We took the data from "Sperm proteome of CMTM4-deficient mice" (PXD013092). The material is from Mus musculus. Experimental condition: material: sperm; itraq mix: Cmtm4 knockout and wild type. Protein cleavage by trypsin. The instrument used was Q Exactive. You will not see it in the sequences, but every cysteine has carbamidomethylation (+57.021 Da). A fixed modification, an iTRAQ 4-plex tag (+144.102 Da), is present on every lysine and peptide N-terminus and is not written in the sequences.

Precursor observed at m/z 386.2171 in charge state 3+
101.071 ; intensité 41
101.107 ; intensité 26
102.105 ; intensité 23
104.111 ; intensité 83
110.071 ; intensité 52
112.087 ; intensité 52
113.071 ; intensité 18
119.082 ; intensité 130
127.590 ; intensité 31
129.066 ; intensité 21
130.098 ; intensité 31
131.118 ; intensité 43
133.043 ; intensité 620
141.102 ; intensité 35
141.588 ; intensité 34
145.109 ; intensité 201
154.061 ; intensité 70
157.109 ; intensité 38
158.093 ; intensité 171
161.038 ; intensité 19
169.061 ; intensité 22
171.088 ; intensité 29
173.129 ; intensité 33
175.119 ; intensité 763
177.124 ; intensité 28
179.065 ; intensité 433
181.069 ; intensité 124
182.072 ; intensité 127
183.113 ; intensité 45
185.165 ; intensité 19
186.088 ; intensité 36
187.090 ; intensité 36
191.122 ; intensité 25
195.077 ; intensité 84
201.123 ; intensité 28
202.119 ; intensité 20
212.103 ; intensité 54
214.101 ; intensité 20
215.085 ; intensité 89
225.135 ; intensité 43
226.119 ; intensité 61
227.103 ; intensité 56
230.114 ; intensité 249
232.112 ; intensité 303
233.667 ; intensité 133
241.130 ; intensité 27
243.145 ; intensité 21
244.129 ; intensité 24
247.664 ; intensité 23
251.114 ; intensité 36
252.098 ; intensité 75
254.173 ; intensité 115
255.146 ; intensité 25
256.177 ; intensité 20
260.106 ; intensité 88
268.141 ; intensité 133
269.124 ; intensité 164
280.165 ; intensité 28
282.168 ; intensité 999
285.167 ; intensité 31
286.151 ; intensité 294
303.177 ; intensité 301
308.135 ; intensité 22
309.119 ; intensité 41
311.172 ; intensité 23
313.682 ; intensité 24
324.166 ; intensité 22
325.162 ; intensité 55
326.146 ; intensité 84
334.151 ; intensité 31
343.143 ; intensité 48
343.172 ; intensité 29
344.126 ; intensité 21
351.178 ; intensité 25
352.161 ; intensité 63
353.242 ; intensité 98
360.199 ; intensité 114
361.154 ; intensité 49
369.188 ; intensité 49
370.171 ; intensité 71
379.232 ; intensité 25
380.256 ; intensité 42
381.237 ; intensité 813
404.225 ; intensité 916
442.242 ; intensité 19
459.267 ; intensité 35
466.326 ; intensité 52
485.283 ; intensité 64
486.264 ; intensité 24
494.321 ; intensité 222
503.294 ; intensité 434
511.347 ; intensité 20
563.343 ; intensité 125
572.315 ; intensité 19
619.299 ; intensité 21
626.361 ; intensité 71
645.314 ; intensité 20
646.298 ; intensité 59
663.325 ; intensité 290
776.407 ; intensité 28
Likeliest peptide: HVLCVTQR
Probability: 0.99
Modifications: only the fixed ones
Elemental formula: C46[13C]3H85N16[15N]O13S
Share of listed intensity explained: 69%
Bond coverage: 7 of 7
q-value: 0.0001
Peptide ends: one end was not made by the enzyme
Order taken from the database: none
Peak assignments:
* 175.119 = y1
* 303.177 = y2
* 404.225 = y3
* 503.294 = y4
* 663.325 = y5
* 776.407 = y6
* 282.168 = b1
* 141.588 = b1(2+)
* 381.237 = b2
* 191.122 = b2(2+)
* 494.321 = b3
* 247.664 = b3(2+)
* 157.109 = y1-H2O
* 158.093 = y1-NH3
* 285.167 = y2-H2O
* 286.151 = y2-NH3
* 485.283 = y4-H2O
* 486.264 = y4-NH3
* 243.145 = y4-H2O(2+)
* 645.314 = y5-H2O
* 646.298 = y5-NH3
* 254.173 = a1
* 353.242 = a2
* 466.326 = a3
* 173.129 = VT-CO internal
* 183.113 = VT-H2O internal
* 201.123 = VT internal
* 202.119 = TQ-CO internal
* 212.103 = TQ-H2O internal
* 230.114 = TQ internal
* 232.112 = CV-CO internal
* 260.106 = CV internal
* 343.143 = CVT-H2O internal
* 361.154 = CVT internal
* 101.071 = immonium Q
* 110.071 = immonium H
* 112.087 = immonium R-NH3
* 133.043 = immonium C(cam)
* 145.109 = intact tag